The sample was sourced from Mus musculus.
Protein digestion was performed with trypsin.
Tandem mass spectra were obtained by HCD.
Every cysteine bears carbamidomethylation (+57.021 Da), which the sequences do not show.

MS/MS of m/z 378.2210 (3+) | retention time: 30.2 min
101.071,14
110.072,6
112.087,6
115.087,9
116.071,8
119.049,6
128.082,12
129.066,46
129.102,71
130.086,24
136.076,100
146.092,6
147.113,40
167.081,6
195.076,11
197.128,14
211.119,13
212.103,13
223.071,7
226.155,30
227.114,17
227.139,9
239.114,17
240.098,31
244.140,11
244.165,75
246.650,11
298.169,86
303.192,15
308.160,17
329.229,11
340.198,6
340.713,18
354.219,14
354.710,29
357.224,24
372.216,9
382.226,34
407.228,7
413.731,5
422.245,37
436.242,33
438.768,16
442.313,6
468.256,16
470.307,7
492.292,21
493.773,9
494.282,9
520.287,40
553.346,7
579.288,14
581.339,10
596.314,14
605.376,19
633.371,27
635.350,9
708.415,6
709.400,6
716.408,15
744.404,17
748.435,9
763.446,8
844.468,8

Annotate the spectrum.
ion	m/z
immonium Y	136.076
b5-H2O^2+	298.169
y2	244.165
y1-H2O	129.102
y1	147.113
int SRIY	520.287
y6^2+	382.226
b7-H2O^2+	436.242
b2-NH3	240.098
y2-H2O	226.155
b6-H2O^2+	354.710
int LSR	357.224
y1-NH3	130.086
b2-H2O	239.114
y7^2+	438.768
a1	101.071
b5-NH3	596.314
int SR	244.140
y8-NH3^2+	494.282
parent-H2O^3+	372.216
y2-NH3	227.139
b8^2+	493.773
y6	763.446
y3	407.228
int LSRI	470.307
b6-H2O	708.415
immonium R-NH3	112.087
b6-NH3	709.400

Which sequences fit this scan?
QQLSRIYPK (99%)

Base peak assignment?
Identity of m/z 136.076: immonium Y - the immonium ion of tyrosine.

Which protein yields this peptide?
1-phosphatidylinositol 4,5-bisphosphate phosphodiesterase beta-3 (Plcb3, P51432), residues 643 to 651.

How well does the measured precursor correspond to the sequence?
The calculated m/z comes out at 378.2206, for an error of +1.0 ppm.

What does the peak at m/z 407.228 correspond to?
m/z 407.228 is y3: the last 3 residues (YPK), charge 1+.